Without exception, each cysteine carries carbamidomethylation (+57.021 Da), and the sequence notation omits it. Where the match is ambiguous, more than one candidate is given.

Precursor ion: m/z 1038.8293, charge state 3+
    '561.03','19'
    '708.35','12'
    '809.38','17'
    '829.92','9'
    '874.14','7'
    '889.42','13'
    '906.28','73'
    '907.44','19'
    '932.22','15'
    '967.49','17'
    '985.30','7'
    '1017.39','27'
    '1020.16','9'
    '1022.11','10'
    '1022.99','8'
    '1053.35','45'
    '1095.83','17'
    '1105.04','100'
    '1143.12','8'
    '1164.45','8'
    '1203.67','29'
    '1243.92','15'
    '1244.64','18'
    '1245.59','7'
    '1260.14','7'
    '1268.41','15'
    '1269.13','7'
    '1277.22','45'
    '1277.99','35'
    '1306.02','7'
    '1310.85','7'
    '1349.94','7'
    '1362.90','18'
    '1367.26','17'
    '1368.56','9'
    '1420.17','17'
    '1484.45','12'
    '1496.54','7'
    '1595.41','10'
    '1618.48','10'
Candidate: VVRDEEGFPIDYVVEGEQFPTFGNNEK, near certain, 99%
PTMs: none | Share of listed intensity explained: 70% | Backbone bonds with an ion: 13 of 26 | Observed mass: 3113.466 Da | Order not shown by the fragments: V1-F8, P9-V13, G16-E17, P20-T21
Peak assignments:
    '561.03','19' [y5]
    '708.35','12' [y6]
    '809.38','17' [?]
    '829.92','9' [?]
    '874.14','7' [b15^2]
    '889.42','13' [?]
    '906.28','73' [y8]
    '907.44','19' [y8 isotope]
    '932.22','15' [b8]
    '967.49','17' [b17^2]
    '985.30','7' [?]
    '1017.39','27' [?]
    '1020.16','9' [?]
    '1022.11','10' [?]
    '1022.99','8' [?]
    '1053.35','45' [y9]
    '1095.83','17' [b19-H2O^2]
    '1105.04','100' [b19^2]
    '1143.12','8' [?]
    '1164.45','8' [y10-NH3]
    '1203.67','29' [b21^2]
    '1243.92','15' [?]
    '1244.64','18' [?]
    '1245.59','7' [?]
    '1260.14','7' [?]
    '1268.41','15' [b22-H2O^2]
    '1269.13','7' [?]
    '1277.22','45' [b22^2]
    '1277.99','35' [?]
    '1306.02','7' [b23^2]
    '1310.85','7' [?]
    '1349.94','7' [?]
    '1362.90','18' [b24^2]
    '1367.26','17' [y12]
    '1368.56','9' [?]
    '1420.17','17' [b25^2]
    '1484.45','12' [b26^2]
    '1496.54','7' [y13]
    '1595.41','10' [y14]
    '1618.48','10' [b14]

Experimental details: Source organism: Trichococcus patagoniensis. Conditions of this sample: strain: DSM 18806T; material: cells; treatment: growth at 30 °C; extract: French press lysate, in-gel tryptic digest; fraction: gel slice a. The digesting enzyme was trypsin. Fragment spectra were generated by CID and measured on LTQ Orbitrap. Fragment masses are of low resolution, good to about 0.5 m/z.